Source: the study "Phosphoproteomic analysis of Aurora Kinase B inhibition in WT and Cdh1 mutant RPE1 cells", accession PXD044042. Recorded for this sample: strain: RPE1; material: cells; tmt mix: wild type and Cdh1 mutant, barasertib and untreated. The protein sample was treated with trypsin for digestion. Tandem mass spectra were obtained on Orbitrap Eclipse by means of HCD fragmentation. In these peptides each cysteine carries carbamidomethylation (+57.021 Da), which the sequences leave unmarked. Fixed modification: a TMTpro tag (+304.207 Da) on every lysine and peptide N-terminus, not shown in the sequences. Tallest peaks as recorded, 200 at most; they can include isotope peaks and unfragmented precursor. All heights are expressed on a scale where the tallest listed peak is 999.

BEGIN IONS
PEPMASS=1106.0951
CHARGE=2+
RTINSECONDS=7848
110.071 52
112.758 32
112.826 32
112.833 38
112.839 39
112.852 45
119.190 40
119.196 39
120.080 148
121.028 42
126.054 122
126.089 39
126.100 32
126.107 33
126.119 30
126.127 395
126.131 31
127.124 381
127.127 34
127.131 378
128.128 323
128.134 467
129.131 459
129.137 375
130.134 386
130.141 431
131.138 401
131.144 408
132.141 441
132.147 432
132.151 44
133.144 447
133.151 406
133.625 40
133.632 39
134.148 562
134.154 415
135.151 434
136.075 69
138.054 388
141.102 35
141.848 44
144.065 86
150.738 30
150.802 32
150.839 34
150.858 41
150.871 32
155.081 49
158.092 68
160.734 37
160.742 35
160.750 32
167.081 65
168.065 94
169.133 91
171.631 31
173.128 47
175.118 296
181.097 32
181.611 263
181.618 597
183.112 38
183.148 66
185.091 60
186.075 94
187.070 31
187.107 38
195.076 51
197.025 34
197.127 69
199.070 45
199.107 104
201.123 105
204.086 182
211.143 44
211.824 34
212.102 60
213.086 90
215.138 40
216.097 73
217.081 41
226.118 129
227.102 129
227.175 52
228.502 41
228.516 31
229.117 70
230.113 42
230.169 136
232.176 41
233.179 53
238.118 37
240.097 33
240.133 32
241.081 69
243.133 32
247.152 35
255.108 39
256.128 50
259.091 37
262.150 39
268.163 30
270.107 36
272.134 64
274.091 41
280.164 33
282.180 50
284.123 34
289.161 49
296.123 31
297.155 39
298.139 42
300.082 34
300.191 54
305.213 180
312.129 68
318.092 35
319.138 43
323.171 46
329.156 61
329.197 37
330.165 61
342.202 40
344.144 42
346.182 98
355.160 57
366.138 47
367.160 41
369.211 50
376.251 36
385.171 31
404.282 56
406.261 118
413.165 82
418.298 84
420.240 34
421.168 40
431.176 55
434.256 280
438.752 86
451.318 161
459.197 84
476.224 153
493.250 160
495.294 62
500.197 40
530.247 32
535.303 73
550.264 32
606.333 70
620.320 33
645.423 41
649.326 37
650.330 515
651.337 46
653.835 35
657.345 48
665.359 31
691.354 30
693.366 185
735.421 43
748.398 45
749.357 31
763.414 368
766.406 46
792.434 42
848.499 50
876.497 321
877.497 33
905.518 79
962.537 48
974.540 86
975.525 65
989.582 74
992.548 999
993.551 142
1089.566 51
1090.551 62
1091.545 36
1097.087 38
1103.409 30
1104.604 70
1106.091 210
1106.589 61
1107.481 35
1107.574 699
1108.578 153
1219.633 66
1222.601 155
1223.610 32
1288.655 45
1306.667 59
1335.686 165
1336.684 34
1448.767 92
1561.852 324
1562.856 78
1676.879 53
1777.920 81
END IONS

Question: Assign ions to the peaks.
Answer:
992.55 → y9
134.15 → reporter
650.33 → b3
128.13 → reporter
129.13 → reporter
133.14 → reporter
132.14 → reporter
135.15 → reporter
132.15 → reporter
130.14 → reporter
134.15 → reporter
131.14 → reporter
133.15 → reporter
131.14 → reporter
126.13 → reporter
130.13 → reporter
127.12 → reporter
127.13 → reporter
129.14 → reporter
763.41 → b4
1561.85 → y14
128.13 → reporter
876.50 → b5
175.12 → y1
434.26 → b1
1106.09 → p++
693.37 → y6
305.21 → intact tag
1335.69 → y12
493.25 → y4
1222.60 → y11
476.22 → y4-NH3
120.08 → immonium F
993.55 → y9 M+1
406.26 → a1
201.12 → int(SL)
346.18 → y3
1448.77 → y13
974.54 → y9-H2O
1777.92 → y16
905.52 → y8
1562.86 → y14 M+1
989.58 → b6
535.30 → b2
229.12 → int(DL)
606.33 → y5
158.09 → y1-NH3
1219.63 → b8
975.53 → y9-NH3
272.13 → y2-NH3
1090.55 → y10-NH3
330.17 → int(TDL)
329.16 → y3-NH3
1106.59 → p++ M+1
1306.67 → b9
431.18 → int(LDDS)
300.19 → int(SLV)
1676.88 → y15
227.18 → int(LL)
1089.57 → y10-H2O
282.18 → int(SLV-H2O)
848.50 → a5
289.16 → y2
173.13 → int(SL-CO)
651.34 → b3 M+1
1288.66 → b9-H2O
199.07 → int(TD-H2O)
132.15 → reporter
319.14 → int(FGN)
735.42 → a4
344.14 → int(LDD)
792.43 → y7
217.08 → int(TD)
342.20 → int(DLL)
187.11 → int(VS)
1097.09 → p-H2O++
183.11 → int(SL-H2O)
318.09 → int(DDS)
127.13 → reporter
300.08 → int(DDS-H2O)
1336.68 → y12 M+1
877.50 → b5 M+1
1223.61 → y11 M+1
126.13 → reporter
126.12 → reporter

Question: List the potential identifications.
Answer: ETDLLLDDSLVSIFGNR (99%)

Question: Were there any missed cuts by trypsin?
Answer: No, none.

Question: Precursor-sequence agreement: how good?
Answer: Calculation gives m/z 1106.0950, hence an error of +0.1 ppm.

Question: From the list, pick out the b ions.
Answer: b1, b2, b3, b4, b5, b6, b8 and b9.

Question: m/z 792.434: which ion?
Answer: m/z 792.434 is assigned as y7, that is, the last 7 residues (VSIFGNR), charge 1+.